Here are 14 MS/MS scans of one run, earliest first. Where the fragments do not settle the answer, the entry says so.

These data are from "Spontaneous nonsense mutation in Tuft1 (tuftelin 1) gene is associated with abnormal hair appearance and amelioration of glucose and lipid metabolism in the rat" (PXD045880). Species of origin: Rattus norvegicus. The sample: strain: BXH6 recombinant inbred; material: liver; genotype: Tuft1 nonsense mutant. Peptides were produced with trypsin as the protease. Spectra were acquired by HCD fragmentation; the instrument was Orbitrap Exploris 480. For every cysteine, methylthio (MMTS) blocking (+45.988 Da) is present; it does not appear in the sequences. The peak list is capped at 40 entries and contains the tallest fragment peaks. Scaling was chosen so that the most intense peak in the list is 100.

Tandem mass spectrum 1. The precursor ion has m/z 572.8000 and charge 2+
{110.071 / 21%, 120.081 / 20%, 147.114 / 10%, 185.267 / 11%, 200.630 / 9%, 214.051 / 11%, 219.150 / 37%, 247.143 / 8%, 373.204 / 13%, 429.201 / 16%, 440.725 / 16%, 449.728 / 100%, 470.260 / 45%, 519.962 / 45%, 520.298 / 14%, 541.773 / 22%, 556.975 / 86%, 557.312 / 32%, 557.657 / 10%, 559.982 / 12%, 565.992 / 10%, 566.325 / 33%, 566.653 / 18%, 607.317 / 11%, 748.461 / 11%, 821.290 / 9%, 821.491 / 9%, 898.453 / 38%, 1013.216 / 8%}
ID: FVPGHHPPEK, confident
Monoisotopic mass: 1143.5825 Da; Precursor error: +2.5 ppm; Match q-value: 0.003
Labelled peaks:
147.114: y1
373.204: y3
470.260: y4
607.317: y5
898.453: y8
449.728: y8²⁺
247.143: b2
440.725: y8-H2O²⁺
219.150: a2
110.071: imm H
120.081: imm F

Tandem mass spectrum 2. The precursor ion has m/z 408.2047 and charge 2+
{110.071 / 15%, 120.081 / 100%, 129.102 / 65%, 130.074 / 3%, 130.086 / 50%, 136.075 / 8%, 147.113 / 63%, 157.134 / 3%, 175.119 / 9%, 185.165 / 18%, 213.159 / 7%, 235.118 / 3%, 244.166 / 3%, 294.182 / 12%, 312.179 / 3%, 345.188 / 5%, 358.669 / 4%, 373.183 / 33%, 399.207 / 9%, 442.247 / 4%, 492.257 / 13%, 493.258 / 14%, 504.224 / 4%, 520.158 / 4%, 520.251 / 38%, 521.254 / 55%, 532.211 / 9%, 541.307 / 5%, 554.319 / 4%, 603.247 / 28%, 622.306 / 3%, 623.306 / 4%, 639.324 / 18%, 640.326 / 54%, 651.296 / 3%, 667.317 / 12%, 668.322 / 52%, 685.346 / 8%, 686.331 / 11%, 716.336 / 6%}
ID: VLACAHR, fairly confident
Monoisotopic mass: 814.3942 Da; Precursor error: +0.8 ppm; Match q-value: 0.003
Labelled peaks:
175.119: y1
312.179: y2
532.211: y4
603.247: y5
716.336: y6
358.669: y6²⁺
213.159: b2
185.165: a2
110.071: imm H

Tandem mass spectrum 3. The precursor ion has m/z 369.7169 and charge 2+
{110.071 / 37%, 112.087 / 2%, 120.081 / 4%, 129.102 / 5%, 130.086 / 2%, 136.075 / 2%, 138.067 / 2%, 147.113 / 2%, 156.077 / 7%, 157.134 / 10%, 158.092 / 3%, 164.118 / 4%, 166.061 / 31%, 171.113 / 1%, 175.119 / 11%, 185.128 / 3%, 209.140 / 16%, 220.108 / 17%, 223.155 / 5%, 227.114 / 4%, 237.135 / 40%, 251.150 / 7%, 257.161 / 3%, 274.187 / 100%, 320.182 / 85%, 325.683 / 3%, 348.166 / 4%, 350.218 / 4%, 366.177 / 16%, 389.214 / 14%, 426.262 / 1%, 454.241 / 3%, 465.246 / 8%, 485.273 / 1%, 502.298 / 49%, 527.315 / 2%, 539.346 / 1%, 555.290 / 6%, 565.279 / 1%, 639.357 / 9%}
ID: VHLNGAK, fairly confident
Monoisotopic mass: 737.4184 Da; Precursor error: +1.1 ppm; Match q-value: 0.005
Labelled peaks:
147.113: y1
389.214: y4
502.298: y5
639.357: y6
320.182: y6²⁺
237.135: b2
350.218: b3
129.102: y1-H2O
130.086: y1-NH3
257.161: y3-H2O
485.273: y5-NH3
209.140: a2
223.155: HL-CO internal
251.150: HL internal
110.071: imm H

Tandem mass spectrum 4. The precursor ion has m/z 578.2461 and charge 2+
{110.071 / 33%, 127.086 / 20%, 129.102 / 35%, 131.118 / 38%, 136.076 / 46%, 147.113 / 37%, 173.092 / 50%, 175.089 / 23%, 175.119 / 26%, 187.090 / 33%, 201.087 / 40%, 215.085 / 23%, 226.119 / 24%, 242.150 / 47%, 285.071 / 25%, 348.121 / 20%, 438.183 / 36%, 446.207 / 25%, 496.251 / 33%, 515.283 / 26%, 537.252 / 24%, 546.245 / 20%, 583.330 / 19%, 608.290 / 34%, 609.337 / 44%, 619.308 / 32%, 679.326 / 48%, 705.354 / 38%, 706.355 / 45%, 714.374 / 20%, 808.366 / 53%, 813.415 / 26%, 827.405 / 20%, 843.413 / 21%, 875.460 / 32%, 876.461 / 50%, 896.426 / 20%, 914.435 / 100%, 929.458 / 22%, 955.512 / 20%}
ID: AEM[Oxidation]EAAVAACK, confident
Monoisotopic mass: 1154.4770 Da; Precursor error: +0.6 ppm; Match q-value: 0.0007
Labelled peaks:
147.113: y1
438.183: y4
537.252: y5
608.290: y6
679.326: y7
808.366: y8
201.087: b2
348.121: b3
129.102: y1-H2O
173.092: a2
546.245: parent-CH4SO²⁺
242.150: AAV internal

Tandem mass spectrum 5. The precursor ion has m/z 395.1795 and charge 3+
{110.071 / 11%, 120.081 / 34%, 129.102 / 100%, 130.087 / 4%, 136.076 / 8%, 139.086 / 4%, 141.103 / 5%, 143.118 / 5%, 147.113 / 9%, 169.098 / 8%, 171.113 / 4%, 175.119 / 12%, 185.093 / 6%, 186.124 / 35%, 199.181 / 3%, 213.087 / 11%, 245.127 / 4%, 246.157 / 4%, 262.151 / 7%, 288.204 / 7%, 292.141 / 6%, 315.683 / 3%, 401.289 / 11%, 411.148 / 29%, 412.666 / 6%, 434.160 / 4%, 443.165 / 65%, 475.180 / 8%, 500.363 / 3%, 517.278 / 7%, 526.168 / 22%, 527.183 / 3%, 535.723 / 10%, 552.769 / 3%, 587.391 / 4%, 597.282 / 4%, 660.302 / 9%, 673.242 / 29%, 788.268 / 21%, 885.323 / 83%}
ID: LGKPDFDCSR, confident
Monoisotopic mass: 1182.5162 Da; Precursor error: +0.4 ppm; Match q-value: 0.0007
Labelled peaks:
175.119: y1
262.151: y2
411.148: y3
673.242: y5
788.268: y6
885.323: y7
443.165: y7²⁺
535.723: y9²⁺
171.113: b2
245.127: y2-NH3
434.160: y7-H2O²⁺
141.103: b3-H2O²⁺
143.118: a2
185.093: PD-CO internal
186.124: GK internal
213.087: PD internal
475.180: PDFD internal
120.081: imm F

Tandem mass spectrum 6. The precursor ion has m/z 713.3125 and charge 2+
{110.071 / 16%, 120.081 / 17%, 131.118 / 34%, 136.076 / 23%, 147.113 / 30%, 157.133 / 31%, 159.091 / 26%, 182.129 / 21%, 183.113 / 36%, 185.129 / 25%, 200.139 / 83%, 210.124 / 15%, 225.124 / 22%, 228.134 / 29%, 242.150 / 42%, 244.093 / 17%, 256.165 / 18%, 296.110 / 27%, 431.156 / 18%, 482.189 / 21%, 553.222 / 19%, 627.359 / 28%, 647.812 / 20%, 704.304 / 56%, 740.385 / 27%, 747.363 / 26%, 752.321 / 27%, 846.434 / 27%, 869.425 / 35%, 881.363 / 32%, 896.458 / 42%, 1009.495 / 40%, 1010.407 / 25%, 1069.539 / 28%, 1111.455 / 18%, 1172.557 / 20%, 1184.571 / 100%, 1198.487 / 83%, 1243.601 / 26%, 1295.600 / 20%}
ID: QVSTEEAQAWCK, confident
Monoisotopic mass: 1424.6064 Da; Precursor error: +2.8 ppm; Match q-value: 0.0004
Labelled peaks:
147.113: y1
296.110: y2
482.189: y3
553.222: y4
752.321: y6
881.363: y7
1010.407: y8
1111.455: y9
1198.487: y10
228.134: b2
210.124: b2-H2O
200.139: a2
704.304: parent-H2O²⁺
159.091: imm W

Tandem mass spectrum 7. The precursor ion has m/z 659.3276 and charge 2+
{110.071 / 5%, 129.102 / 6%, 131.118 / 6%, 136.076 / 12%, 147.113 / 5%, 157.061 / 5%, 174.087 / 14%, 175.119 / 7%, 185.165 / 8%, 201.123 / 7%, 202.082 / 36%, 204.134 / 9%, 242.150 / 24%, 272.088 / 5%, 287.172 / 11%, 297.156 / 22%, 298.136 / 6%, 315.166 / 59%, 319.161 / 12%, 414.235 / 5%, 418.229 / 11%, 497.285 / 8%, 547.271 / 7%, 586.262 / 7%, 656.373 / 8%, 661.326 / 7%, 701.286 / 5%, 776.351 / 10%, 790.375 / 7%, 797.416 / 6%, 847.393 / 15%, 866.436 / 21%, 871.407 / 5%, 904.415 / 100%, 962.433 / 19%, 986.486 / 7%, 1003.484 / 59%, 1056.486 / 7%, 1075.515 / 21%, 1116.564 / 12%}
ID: NSLVGGGWEVDGK, confident
Monoisotopic mass: 1316.6361 Da; Precursor error: +3.5 ppm; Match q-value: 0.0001
Labelled peaks:
147.113: y1
204.134: y2
319.161: y3
418.229: y4
547.271: y5
790.375: y7
847.393: y8
904.415: y9
1003.484: y10
1116.564: y11
202.082: b2
315.166: b3
414.235: b4
129.102: y1-H2O
297.156: b3-H2O
298.136: b3-NH3
174.087: a2
287.172: a3
201.123: SL internal
Probable co-eluting peptide: LQIWDTAGQER, charge 2, m/z 658.83; its peaks: y1 175.119, b2 242.150, y6 661.326, y7 776.351, y8 962.433, y9 1075.515

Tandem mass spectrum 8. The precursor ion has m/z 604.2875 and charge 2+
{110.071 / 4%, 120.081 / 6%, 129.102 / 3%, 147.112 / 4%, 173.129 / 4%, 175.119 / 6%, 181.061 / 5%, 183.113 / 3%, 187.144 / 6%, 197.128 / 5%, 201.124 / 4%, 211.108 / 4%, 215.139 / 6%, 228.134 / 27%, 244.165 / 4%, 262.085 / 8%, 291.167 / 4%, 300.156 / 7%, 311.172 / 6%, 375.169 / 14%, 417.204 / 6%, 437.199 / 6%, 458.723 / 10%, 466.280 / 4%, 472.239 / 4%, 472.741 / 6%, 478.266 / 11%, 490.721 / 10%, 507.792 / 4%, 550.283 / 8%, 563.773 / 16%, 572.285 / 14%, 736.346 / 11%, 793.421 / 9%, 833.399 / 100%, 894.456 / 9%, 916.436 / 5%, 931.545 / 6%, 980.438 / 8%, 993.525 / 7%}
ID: LNM[Oxidation]PGELCIR, confident
Monoisotopic mass: 1206.5559 Da; Precursor error: +3.7 ppm; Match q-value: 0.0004
Labelled peaks:
175.119: y1
437.199: y3
550.283: y4
736.346: y6
833.399: y7
417.204: y7²⁺
980.438: y8
490.721: y8²⁺
228.134: b2
375.169: b3
916.436: y8-CH4SO
458.723: y8-CH4SO²⁺
211.108: b2-NH3
311.172: b3-CH4SO
572.285: parent-CH4SO²⁺
262.085: NM[Oxidation] internal
300.156: GEL internal

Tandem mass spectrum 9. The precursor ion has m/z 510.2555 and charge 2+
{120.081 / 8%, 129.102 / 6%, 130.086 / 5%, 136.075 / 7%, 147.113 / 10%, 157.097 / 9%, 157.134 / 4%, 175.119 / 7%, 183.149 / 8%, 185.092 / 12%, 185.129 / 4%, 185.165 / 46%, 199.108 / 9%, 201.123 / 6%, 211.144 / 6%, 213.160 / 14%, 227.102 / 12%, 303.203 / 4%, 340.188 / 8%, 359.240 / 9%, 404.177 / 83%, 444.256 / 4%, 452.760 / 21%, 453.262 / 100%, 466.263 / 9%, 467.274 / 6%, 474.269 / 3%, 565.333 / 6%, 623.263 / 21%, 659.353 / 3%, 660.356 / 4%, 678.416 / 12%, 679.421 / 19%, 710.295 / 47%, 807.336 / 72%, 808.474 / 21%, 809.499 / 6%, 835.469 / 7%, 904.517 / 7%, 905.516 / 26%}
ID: VLPSCDLAR, confident
Monoisotopic mass: 1018.4940 Da; Precursor error: +2.4 ppm; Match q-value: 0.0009
Labelled peaks:
175.119: y1
359.240: y3
474.269: y4
623.263: y5
710.295: y6
404.177: y7²⁺
213.160: b2
185.165: a2
157.097: PS-CO internal
157.134: LA-CO internal
185.092: PS internal
185.129: LA internal
Probable co-eluting peptide: LPELVYGVK, charge 2, m/z 509.30; its peaks: y1 147.113, b2 211.144, y3 303.203, b3 340.188, y4 466.263, y5 565.333, y6 678.416, y8 904.517

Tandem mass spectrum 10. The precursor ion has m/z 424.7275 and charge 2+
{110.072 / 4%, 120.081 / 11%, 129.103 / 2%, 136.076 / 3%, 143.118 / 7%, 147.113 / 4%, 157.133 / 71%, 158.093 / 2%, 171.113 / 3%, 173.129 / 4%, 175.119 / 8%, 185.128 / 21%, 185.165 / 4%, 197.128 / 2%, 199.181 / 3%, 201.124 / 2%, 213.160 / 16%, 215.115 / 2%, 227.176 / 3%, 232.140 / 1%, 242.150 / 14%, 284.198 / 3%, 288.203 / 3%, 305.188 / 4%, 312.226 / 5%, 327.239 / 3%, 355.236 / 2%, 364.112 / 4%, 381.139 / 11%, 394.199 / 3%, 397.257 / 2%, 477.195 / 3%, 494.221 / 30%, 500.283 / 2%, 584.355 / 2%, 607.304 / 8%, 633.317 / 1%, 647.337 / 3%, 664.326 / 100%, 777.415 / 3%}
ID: ALGLLCGR, confident
Monoisotopic mass: 847.4408 Da; Precursor error: -0.4 ppm; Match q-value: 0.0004
Labelled peaks:
175.119: y1
232.140: y2
381.139: y3
494.221: y4
607.304: y5
664.326: y6
777.415: y7
185.128: b2
242.150: b3
355.236: b4
158.093: y1-NH3
215.115: y2-NH3
364.112: y3-NH3
477.195: y4-NH3
157.133: a2
327.239: a4
143.118: LG-CO internal
171.113: LG internal
199.181: LL-CO internal
227.176: LL internal
284.198: LGL internal

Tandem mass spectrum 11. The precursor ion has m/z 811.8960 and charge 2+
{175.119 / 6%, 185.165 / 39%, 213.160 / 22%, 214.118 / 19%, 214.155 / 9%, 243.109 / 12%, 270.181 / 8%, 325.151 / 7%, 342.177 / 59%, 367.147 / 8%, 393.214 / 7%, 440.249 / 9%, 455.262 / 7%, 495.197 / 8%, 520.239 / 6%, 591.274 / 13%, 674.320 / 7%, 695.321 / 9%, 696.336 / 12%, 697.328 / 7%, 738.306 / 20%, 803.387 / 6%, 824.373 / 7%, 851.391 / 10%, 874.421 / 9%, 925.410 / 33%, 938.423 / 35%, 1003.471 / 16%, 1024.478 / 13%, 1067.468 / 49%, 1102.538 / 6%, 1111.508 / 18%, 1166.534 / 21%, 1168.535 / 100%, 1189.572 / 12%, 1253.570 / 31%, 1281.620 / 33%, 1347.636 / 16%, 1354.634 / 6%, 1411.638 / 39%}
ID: VNQIGSVTESLQACK, tentative or VNQIGSVTESIQACK, tentative
Labelled peaks under the best match:
367.147: y3
695.321: y6
824.373: y7
925.410: y8
1024.478: y9
1111.508: y10
1168.535: y11
1281.620: y12
214.118: b2
342.177: b3
455.262: b4
696.336: y13-H2O²⁺
325.151: b3-NH3
803.387: parent-NH3²⁺
243.109: NQ internal

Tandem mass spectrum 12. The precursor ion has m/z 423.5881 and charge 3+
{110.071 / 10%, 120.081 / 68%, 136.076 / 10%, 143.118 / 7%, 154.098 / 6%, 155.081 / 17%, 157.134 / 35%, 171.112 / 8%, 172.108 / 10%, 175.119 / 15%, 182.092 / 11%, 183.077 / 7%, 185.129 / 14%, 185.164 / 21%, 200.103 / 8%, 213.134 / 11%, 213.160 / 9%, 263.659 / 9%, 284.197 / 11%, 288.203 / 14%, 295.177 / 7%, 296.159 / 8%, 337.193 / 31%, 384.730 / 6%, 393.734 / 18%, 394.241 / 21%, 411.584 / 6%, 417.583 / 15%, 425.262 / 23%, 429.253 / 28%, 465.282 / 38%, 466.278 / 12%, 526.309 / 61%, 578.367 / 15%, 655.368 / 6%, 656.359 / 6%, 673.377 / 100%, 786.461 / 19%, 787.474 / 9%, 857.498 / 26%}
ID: QALVAIFTHLR, confident
Monoisotopic mass: 1267.7401 Da; Precursor error: +1.9 ppm; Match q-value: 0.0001
Labelled peaks:
175.119: y1
288.203: y2
425.262: y3
213.134: y3²⁺
526.309: y4
263.659: y4²⁺
673.377: y5
337.193: y5²⁺
786.461: y6
393.734: y6²⁺
857.498: y7
429.253: y7²⁺
200.103: b2
655.368: y5-H2O
384.730: y6-H2O²⁺
182.092: b2-H2O
183.077: b2-NH3
295.177: b3-H2O
296.159: b3-NH3
394.241: b4-H2O
465.282: b5-H2O
578.367: b6-H2O
172.108: a2
417.583: parent-H2O³⁺
143.118: VA-CO internal
157.134: AL-CO internal
171.112: VA internal
185.129: AL internal
185.164: LV-CO internal
213.160: LV internal
284.197: ALV internal
110.071: imm H
120.081: imm F

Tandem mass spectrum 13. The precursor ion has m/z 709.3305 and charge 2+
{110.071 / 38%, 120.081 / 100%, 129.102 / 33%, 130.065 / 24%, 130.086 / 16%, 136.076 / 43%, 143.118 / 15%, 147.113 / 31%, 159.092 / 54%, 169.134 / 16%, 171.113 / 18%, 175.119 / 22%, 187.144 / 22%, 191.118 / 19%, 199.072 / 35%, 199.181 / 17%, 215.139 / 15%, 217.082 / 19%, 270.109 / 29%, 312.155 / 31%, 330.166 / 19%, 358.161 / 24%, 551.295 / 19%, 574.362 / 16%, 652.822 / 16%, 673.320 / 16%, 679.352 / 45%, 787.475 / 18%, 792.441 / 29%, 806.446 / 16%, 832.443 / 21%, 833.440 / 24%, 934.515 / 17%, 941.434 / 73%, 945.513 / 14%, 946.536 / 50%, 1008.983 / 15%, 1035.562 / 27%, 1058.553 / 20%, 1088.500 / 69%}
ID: ESIFCIQYNVR, fairly confident
Monoisotopic mass: 1416.6530 Da; Precursor error: -4.6 ppm; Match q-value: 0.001
Labelled peaks:
175.119: y1
551.295: y4
679.352: y5
792.441: y6
941.434: y7
1088.500: y8
217.082: b2
330.166: b3
199.072: b2-H2O
312.155: b3-H2O
120.081: imm F
136.076: imm Y

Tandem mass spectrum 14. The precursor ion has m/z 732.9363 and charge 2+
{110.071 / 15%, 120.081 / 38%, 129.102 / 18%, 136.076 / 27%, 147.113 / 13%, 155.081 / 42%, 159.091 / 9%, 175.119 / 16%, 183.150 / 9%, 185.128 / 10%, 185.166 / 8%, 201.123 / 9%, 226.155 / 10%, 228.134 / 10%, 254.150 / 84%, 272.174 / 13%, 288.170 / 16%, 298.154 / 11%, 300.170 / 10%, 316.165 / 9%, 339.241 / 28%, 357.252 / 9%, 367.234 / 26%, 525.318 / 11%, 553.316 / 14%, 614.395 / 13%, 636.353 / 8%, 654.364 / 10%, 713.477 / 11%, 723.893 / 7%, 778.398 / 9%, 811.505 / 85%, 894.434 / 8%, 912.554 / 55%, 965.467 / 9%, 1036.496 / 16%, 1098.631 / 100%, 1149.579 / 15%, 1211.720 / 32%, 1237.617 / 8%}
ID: PGVIWTPELALLR, confident
Monoisotopic mass: 1463.8500 Da; Precursor error: +5.5 ppm; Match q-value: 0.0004
Labelled peaks:
175.119: y1
811.505: y7
912.554: y8
1098.631: y9
1211.720: y10
155.081: b2
254.150: b3
367.234: b4
553.316: b5
654.364: b6
636.353: b6-H2O
226.155: a3
339.241: a4
525.318: a5
185.128: LA internal
272.174: IW-CO internal
300.170: IW internal
159.091: imm W